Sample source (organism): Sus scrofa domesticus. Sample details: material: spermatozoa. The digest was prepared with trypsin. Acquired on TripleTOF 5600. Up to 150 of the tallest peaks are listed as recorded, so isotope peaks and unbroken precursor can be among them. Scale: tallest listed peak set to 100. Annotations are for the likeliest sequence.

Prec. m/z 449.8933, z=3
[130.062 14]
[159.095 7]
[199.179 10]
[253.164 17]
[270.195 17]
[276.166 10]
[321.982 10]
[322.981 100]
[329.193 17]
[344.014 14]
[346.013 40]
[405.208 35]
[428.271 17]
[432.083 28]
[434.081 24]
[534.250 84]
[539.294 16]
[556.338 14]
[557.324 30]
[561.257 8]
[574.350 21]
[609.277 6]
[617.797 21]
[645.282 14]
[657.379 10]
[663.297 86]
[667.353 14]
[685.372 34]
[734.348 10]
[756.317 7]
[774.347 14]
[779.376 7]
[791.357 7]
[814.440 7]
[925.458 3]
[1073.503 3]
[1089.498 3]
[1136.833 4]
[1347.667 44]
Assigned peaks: 276.17: y2 +TR, 405.21: y3 +E, 534.25: y4 +E, 663.30: y5 +E, 791.36: y6 +Q, 617.80: y9 2+ +RWT, 270.20: b2 +LR, 557.32: b4 +WT, 685.37: b5 +Q, 814.44: b6 +E, 645.28: y5-H2O, 609.28: y9-NH3 2+, 253.16: b2-NH3, 925.46: b7-H2O, 428.27: a3, 1347.67: precursor
ID: LRWTQEEETR
Confidence in the match: near certain, 99%
Other possibilities: none close
Molecular formula: C57H90N18O20
Mass error: +0.1 ppm
Bond coverage: 7 of 9
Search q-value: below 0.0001
Measured neutral mass: 1346.658 Da
Order not fixed by the main ion series: W3-T4, T9-R10